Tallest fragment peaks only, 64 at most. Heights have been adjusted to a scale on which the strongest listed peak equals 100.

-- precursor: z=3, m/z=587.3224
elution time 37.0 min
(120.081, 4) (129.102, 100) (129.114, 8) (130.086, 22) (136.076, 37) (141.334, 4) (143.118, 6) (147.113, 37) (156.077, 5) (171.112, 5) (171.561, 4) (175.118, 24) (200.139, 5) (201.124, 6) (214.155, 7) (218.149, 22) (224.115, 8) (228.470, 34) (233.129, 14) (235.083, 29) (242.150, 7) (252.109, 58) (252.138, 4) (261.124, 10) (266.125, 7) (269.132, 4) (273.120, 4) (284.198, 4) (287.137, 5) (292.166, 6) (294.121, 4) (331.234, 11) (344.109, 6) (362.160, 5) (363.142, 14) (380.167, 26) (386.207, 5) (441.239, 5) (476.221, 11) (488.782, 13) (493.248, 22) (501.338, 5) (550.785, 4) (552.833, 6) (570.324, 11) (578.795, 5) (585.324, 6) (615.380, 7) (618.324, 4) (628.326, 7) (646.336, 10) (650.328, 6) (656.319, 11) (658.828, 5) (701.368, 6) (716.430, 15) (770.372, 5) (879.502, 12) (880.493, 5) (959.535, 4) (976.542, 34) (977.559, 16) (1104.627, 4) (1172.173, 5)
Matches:
* NHQLYKPYTNGIIAK [confident]
Mods: none | Theoretical neutral mass: 1758.9417 Da | Error: +2.1 ppm | Share of listed intensity explained: 75% | Protein match: Glycerol-3-phosphate acyltransferase 4 (GPAT4, Q86UL3) | Taxon: Homo sapiens | Residues the ladder does not order: N1-H2
Fragment matches: 129.102 = y1-H2O, 130.086 = y1-NH3, 136.076 = imm(Y), 143.118 = int(GI-CO), 147.113 = y1, 171.112 = int(GI), 200.139 = y2-H2O, 201.124 = y2-NH3, 214.155 = int(QL-CO), 218.149 = y2, 224.115 = a2, 233.129 = int(PY-CO), 235.083 = b2-NH3, 242.150 = int(QL), 252.109 = b2, 261.124 = int(PY), 266.125 = int(HQ), 273.120 = int(TNG), 284.198 = int(GII), 292.166 = int(YK), 331.234 = y3, 362.160 = b3-H2O, 363.142 = b3-NH3, 380.167 = b3, 441.239 = b7^2, 476.221 = b4-NH3, 488.782 = y9^2, 493.248 = b4, 501.338 = y5, 552.833 = y10^2, 615.380 = y6, 656.319 = b5, 658.828 = b11^2, 716.430 = y7, 879.502 = y8, 959.535 = y9-NH3, 976.542 = y9, 1104.627 = y10

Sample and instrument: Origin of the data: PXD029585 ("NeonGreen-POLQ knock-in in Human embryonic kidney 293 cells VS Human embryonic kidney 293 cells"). The biological source of the sample is Homo sapiens. Conditions of this sample: strain: HEK-293T; material: nuclear extract; extract: mNeonGreen-Trap immunoprecipitation. Protease: trypsin. Note that the data were acquired on Orbitrap Exploris 480 with HCD fragmentation.